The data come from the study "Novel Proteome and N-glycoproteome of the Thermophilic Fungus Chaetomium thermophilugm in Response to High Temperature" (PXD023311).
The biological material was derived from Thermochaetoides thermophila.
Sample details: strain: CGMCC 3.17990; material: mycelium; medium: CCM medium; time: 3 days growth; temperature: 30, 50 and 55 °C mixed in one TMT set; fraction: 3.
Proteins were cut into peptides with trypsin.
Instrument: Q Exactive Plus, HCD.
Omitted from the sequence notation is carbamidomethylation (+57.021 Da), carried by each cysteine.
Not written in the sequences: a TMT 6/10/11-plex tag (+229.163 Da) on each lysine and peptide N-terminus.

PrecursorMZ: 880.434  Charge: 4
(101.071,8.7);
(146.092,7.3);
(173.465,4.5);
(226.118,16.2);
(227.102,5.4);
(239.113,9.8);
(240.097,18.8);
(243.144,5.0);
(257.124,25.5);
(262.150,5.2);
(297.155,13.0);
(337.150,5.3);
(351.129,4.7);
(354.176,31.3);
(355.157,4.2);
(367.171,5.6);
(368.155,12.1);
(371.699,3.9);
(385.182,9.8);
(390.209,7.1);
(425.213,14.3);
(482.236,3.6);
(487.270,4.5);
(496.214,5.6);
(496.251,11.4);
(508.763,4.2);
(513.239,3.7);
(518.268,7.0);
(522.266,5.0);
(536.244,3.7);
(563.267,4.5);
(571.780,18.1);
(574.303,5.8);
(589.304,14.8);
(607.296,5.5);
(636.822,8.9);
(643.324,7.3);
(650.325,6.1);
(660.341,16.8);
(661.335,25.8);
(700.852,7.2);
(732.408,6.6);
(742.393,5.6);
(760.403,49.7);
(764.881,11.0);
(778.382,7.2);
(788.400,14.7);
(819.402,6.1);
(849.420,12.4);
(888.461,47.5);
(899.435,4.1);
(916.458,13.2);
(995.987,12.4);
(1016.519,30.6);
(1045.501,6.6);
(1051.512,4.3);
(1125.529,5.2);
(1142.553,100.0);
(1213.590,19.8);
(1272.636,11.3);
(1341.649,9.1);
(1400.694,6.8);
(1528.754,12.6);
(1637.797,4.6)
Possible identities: {"EQSSVQQQQQQPQQPAQQAPEQQAAQQSR": "99%"}
Mods: only the fixed ones; Share of listed intensity explained: 82%; Bond coverage: 21 of 28; From protein: Mitochondrial respiratory chain complexes assembly protein rca1-like protein (CTHT_0029080, G0S820); Protein's organism: Chaetomium thermophilum; Observed mass: 3517.707 Da
Fragment ions: 101.071 (imm. Q), 226.118 (int. QP), 227.102 (int. PE), 257.124 (int. QQ), 262.150 (y2), 297.155 (int. QPA), 354.176 (int. QQP), 385.182 (int. QQQ), 390.209 (y3), 425.213 (int. QQPA), 482.236 (int. QQQP), 487.270 (b2), 496.251 (int. PAQQA), 513.239 (int. QQQQ), 518.268 (y4), 522.266 (int. PQQPA), 563.267 (y10-NH3^2+), 571.780 (y10^2+), 574.303 (b3), 589.304 (y5), 607.296 (y11^2+), 643.324 (b4-H2O), 650.325 (int. PQQPAQ), 660.341 (y6), 661.335 (b4), 732.408 (a5), 742.393 (b5-H2O), 760.403 (b5), 788.400 (y7), 819.402 (y15^2+), 888.461 (b6), 899.435 (y8-NH3), 916.458 (y8), 995.987 (y18^2+), 1016.519 (b7), 1045.501 (y9), 1051.512 (y19-NH3^2+), 1125.529 (y10-NH3), 1142.553 (y10), 1213.590 (y11), 1272.636 (b9), 1341.649 (y12), 1400.694 (b10), 1528.754 (b11), 1637.797 (y15)